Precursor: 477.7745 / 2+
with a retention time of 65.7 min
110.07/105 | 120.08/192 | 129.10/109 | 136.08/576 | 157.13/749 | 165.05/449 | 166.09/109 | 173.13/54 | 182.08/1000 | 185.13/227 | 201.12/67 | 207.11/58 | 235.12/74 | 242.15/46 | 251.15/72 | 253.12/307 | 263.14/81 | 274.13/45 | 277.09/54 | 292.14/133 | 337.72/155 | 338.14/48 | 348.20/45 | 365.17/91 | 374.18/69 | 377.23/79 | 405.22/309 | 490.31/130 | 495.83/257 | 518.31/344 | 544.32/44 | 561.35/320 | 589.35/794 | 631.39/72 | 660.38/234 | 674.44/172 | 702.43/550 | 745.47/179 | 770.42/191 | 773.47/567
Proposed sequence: ALGPHLLAY
Reliability: secure
Competing matches: none
Calculated monoisotopic mass: 953.5335 Da
Mass error: +1.0 ppm
Backbone bonds with an ion: 5 of 8
Protein match: Transmembrane 6 superfamily member 2 (TM6SF2, Q9BZW4)
Position in protein: 344-352
Protein's organism: Homo sapiens
Neutral mass: 953.534 Da
Order not fixed by the main ion series: A1-L2, P4-L6
Peak labels:
110.07/105 (imm. H) | 120.08/192 (unknown) | 129.10/109 (unknown) | 136.08/576 (imm. Y) | 157.13/749 (a(2)+) | 165.05/449 (unknown) | 166.09/109 (unknown) | 173.13/54 (unknown) | 182.08/1000 (y(1)+) | 185.13/227 (b(2)+) | 201.12/67 (unknown) | 207.11/58 (unknown) | 235.12/74 (internal PH) | 242.15/46 (b(3)+) | 251.15/72 (internal HL) | 253.12/307 (y(2)+) | 263.14/81 (unknown) | 274.13/45 (unknown) | 277.09/54 (unknown) | 292.14/133 (internal GPH) | 337.72/155 (unknown) | 338.14/48 (unknown) | 348.20/45 (internal PHL) | 365.17/91 (unknown) | 374.18/69 (unknown) | 377.23/79 (unknown) | 405.22/309 (internal LGPH) | 490.31/130 (unknown) | 495.83/257 (unknown) | 518.31/344 (unknown) | 544.32/44 (unknown) | 561.35/320 (a(6)+) | 589.35/794 (b(6)+) | 631.39/72 (unknown) | 660.38/234 (unknown) | 674.44/172 (a(7)+) | 702.43/550 (b(7)+) | 745.47/179 (a(8)+) | 770.42/191 (y(7)+) | 773.47/567 (b(8)+)

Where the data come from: In terms of species, the sample is from Homo sapiens. Experimental condition: extract: HLA-I bound peptides (immunoprecipitation). No protease was used to prepare these peptides. Fragment spectra were generated by HCD and measured on Orbitrap Fusion Lumos.